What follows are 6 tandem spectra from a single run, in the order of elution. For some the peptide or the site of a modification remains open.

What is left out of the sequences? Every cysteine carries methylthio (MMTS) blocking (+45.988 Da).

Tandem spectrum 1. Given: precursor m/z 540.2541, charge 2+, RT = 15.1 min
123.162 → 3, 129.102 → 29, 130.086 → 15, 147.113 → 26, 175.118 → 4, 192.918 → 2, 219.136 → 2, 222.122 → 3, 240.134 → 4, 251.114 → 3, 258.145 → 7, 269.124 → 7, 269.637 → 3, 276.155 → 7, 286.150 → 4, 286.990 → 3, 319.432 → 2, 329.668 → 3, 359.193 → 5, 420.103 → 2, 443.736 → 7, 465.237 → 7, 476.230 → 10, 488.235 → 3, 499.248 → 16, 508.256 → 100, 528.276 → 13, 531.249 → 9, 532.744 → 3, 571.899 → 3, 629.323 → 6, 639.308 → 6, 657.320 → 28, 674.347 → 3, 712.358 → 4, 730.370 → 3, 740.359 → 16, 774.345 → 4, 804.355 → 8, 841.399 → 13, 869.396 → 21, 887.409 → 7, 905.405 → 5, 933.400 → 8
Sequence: ERLEEM[Oxidation]EK, probability 90%
Intensity explained: 74%
Backbone bonds with an ion: 5 of 7
Stretches of unproven order: E1-R2, L3-E4
Assignments: y1-H2O (129.10); y1-NH3 (130.09); y1 (147.11); y2-H2O (258.15); b2-NH3 (269.12); y2 (276.16); b2 (286.15); y3-CH4SO (359.19); y4-CH4SO (488.24); precursor-CH4SO²⁺ (508.26); b4 (528.28); precursor-H2O²⁺ (531.25); a5 (629.32); b5-H2O (639.31); b5 (657.32); b6-CH4SO (740.36); b6 (804.36); b7-CH4SO (869.40); a7 (905.41); b7 (933.40)

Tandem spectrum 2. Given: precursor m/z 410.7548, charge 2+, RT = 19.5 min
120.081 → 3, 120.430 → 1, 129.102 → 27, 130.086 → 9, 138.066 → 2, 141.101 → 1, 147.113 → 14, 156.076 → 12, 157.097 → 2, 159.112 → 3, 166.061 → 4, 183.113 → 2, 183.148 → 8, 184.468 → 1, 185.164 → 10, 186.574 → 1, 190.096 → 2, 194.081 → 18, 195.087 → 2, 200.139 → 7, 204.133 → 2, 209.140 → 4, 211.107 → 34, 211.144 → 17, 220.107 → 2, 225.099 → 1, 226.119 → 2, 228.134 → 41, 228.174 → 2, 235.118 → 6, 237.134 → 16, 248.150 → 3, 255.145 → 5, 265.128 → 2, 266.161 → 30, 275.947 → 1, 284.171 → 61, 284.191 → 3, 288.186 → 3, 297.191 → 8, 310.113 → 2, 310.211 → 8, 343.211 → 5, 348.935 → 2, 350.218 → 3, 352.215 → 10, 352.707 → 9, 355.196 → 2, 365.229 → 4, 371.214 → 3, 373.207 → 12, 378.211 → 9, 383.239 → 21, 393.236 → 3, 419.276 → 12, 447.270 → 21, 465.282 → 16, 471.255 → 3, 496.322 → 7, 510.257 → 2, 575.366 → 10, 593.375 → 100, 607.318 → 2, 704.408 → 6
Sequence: VQPLVHK, probability 85%
Intensity explained: 71%
Backbone bonds with an ion: 5 of 6
Stretches of unproven order: V1-Q2
Assignments: y1-H2O (129.10); y1-NH3 (130.09); y1 (147.11); internal PL-CO (183.15); a2 (200.14); internal VH-CO (209.14); b2-NH3 (211.11); internal PL (211.14); internal QP (226.12); b2 (228.13); internal VH (237.13); y2-H2O (266.16); y2 (284.17); y5²⁺ (297.19); internal PLV (310.21); internal LVH (350.22); y6-NH3²⁺ (352.71); y3-H2O (365.23); y3 (383.24); internal PLVH (447.27); y4 (496.32); y5 (593.38); y6-NH3 (704.41)

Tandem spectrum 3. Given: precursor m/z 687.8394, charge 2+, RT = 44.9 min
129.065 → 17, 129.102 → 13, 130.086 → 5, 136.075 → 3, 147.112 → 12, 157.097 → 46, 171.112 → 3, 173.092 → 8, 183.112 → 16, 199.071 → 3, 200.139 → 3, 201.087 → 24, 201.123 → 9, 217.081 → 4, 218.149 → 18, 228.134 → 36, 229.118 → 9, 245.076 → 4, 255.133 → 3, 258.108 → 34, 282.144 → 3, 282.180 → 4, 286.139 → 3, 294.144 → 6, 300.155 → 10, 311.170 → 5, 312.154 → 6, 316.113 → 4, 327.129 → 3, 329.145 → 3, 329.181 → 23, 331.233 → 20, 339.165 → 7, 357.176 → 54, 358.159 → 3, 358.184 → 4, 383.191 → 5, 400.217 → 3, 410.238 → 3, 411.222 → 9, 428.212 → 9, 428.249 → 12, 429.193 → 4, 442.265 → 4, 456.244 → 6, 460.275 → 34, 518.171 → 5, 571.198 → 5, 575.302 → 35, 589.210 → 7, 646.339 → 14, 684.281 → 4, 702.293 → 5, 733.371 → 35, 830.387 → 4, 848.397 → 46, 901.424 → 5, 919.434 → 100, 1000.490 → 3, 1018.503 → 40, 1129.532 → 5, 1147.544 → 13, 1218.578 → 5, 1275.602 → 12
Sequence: not identified

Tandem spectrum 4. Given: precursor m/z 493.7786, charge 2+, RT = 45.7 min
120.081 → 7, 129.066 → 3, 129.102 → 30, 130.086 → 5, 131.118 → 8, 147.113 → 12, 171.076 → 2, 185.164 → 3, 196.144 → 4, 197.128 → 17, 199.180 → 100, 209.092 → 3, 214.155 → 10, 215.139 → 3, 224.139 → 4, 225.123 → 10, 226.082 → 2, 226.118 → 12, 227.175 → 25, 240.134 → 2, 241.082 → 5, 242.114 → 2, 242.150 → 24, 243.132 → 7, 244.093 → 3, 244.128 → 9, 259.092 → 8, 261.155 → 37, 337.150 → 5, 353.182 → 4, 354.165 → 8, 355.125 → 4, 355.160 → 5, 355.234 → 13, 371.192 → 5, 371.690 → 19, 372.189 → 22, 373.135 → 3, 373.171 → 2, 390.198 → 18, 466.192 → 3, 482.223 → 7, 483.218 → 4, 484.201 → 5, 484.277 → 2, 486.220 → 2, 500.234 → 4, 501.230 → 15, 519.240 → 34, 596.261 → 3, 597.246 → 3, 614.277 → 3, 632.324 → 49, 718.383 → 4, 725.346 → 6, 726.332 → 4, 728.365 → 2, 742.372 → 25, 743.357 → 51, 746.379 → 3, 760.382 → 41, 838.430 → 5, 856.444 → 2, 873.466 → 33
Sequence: ILQIEENK, probability 99%
Intensity explained: 82%
Backbone bonds with an ion: 7 of 7
Stretches of unproven order: none
Assignments: y1-H2O (129.10); y1-NH3 (130.09); y1 (147.11); a2 (199.18); internal LQ-CO (214.16); internal IE-CO (215.14); internal IE-H2O (225.12); internal EN-H2O (226.08); b2 (227.18); internal EE-H2O (241.08); internal LQ (242.15); internal IE (243.13); internal EN (244.09); y2-NH3 (244.13); internal EE (259.09); y2 (261.16); internal QIE-H2O (353.18); internal EEN-H2O (355.13); b3 (355.23); internal QIE (371.19); y6-H2O²⁺ (371.69); y3-H2O (372.19); internal EEN (373.14); y3-NH3 (373.17); y3 (390.20); internal LQIE (484.28); internal IEEN (486.22); internal QIEE (500.23); y4-H2O (501.23); y4 (519.24); y5 (632.32); y6-H2O (742.37); y6-NH3 (743.36); y6 (760.38); y7-NH3 (856.44); y7 (873.47)

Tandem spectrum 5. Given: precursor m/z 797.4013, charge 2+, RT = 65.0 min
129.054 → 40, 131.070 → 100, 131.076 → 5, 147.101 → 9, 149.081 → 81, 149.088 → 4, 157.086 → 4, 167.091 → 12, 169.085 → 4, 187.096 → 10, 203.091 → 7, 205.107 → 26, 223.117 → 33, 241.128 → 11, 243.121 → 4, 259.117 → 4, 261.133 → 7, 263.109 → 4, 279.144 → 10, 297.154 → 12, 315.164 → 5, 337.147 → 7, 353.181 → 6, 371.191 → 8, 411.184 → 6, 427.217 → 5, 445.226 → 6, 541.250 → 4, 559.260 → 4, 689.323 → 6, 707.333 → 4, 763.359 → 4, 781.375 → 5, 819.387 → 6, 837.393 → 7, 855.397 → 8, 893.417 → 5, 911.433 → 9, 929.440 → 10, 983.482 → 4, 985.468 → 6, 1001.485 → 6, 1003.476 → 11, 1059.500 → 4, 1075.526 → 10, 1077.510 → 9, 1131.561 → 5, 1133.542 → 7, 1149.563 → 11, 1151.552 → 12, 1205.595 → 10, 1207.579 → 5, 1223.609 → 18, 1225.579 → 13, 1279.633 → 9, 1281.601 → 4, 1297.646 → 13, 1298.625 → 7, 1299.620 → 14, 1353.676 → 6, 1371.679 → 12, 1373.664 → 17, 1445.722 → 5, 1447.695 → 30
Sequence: no peptide assigned

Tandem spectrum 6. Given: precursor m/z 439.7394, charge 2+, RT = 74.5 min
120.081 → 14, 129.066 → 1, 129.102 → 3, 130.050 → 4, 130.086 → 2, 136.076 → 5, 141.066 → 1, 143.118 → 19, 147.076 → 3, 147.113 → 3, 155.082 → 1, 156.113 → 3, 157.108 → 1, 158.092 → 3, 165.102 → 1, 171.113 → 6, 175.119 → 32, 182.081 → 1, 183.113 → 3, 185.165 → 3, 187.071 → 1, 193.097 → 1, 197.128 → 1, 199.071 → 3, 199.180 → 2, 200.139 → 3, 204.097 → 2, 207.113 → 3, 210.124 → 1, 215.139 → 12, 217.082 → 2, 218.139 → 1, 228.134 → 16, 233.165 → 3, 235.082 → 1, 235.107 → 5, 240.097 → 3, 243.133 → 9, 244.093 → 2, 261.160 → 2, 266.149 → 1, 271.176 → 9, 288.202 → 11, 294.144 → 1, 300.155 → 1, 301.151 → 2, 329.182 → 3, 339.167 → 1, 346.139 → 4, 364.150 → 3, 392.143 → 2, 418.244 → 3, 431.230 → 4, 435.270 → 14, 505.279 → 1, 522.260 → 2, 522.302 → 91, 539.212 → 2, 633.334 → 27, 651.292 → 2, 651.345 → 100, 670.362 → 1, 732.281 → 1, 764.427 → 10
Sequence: GGLESFIR, probability 98%
Intensity explained: 86%
Backbone bonds with an ion: 6 of 7
Stretches of unproven order: none
Assignments: imm F (120.08); internal GL-CO (143.12); y1-H2O (157.11); y1-NH3 (158.09); internal GL (171.11); y1 (175.12); internal ES-H2O (199.07); a3 (200.14); internal SF-CO (207.11); b3-H2O (210.12); internal LE-CO (215.14); internal ES (217.08); b3 (228.13); internal FI-CO (233.17); internal SF (235.11); internal LE (243.13); internal FI (261.16); y2-NH3 (271.18); y2 (288.20); internal GLE (300.16); b4-H2O (339.17); internal ESF-H2O (346.14); internal ESF (364.15); y3-NH3 (418.24); precursor-NH3²⁺ (431.23); y3 (435.27); y4-NH3 (505.28); y4 (522.30); y5-H2O (633.33); y5 (651.35); y6 (764.43)

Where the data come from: Sample source (organism): Marchantia polymorpha. Enzymatic digestion was performed using trypsin. Setup: Orbitrap Exploris 480, HCD.